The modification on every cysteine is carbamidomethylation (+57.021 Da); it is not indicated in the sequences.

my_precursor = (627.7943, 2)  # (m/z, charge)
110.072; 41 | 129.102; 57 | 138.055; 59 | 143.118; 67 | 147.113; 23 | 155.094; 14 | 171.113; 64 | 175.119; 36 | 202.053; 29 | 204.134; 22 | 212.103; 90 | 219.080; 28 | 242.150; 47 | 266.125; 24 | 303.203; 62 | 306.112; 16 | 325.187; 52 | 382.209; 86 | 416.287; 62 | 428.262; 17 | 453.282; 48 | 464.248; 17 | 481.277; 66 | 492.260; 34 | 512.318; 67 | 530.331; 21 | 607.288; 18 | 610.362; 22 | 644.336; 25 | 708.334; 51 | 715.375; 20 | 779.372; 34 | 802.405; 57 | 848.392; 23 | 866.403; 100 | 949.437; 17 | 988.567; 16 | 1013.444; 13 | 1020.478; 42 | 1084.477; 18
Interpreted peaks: a2 143.118; b2 171.113; y1 175.119; b3 242.150; AM(ox)S internal 306.112; b4-CH4SO 325.187; y4-CH4SO 428.262; y4 492.260; y5 607.288; y6-CH4SO 644.336; y6 708.334; y7-CH4SO 715.375; y7 779.372; y8-CH4SO 802.405; y8-H2O 848.392; y8 866.403; y9-CH4SO 949.437; y9 1013.444; y10-CH4SO 1020.478; y10 1084.477
Hits:
* AVAM(ox)SATDGLM(ox)R | firm
Modifications: oxidation on M4 and oxidation on M11
Molecular formula: C49H87N15O19S2
Mass error: -0.3 ppm
Backbone bonds with an ion: 8 of 11
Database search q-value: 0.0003
Observed mass: 1253.574 Da
Order not fixed by the main ion series: A1-V2, G9-M11

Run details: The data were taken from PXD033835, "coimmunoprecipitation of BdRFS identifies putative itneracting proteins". Sample organism: Brachypodium distachyon. Experimental condition: material: leaf; health: healthy; extract: co-immunoprecipitation eluate, in-gel trypsin digest. Proteins were subjected to digestion with trypsin. Data were collected on Q Exactive HF. Note that fragments of known charge are reported as if singly charged.